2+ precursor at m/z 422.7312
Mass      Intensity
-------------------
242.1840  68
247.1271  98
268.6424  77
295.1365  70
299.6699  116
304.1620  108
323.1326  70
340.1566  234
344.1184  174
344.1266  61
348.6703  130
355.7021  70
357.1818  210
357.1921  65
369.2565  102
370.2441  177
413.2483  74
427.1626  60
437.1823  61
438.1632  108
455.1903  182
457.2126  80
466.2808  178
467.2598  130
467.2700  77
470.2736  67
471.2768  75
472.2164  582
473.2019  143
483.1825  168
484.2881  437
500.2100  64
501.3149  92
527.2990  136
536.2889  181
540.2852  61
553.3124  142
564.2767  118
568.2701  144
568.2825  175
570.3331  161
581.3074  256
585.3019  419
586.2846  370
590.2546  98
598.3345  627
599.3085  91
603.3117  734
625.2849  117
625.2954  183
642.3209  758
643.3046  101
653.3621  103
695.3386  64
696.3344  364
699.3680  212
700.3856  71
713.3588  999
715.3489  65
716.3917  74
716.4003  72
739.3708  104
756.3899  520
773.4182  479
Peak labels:
| m/z | ion |
|---|---|
| 247.1271 | y_2 |
| 603.3117 | y_5 |
| 716.3917 | y_6 |
| 773.4182 | y_7 |
| 370.2441 | b_4 |
| 484.2881 | b_5 |
| 598.3345 | b_6 |
| 299.6699 | b_6^2 |
| 713.3588 | b_7 |
| 357.1818 | b_7^2 |
| 457.2126 | y_4-H2O |
| 585.3019 | y_5-H2O |
| 586.2846 | y_5-NH3 |
| 699.3680 | y_6-NH3 |
| 756.3899 | y_7-NH3 |
| 466.2808 | b_5-H2O |
| 467.2598 | b_5-NH3 |
| 581.3074 | b_6-NH3 |
| 695.3386 | b_7-H2O |
| 696.3344 | b_7-NH3 |
| 348.6703 | b_7-NH3^2 |
| 570.3331 | a_6 |
| 344.1184 | NND internal |
| 413.2483 | GLKN internal |
| 470.2736 | LKNN internal |
| 472.2164 | KNND internal |
Peptide matches:
- AGLKNNDL, probability 99%
Error: +3.3 ppm
Matched intensity: 62%
Cleavages seen: 7 of 7
Neutral mass: 843.448 Da
Order taken from the database: none

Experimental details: The biological source of the sample is Mus musculus. Experimental condition: material: plasma; extract: endogenous peptide extract. There was no protease digestion in this experiment. Data were collected on timsTOF HT.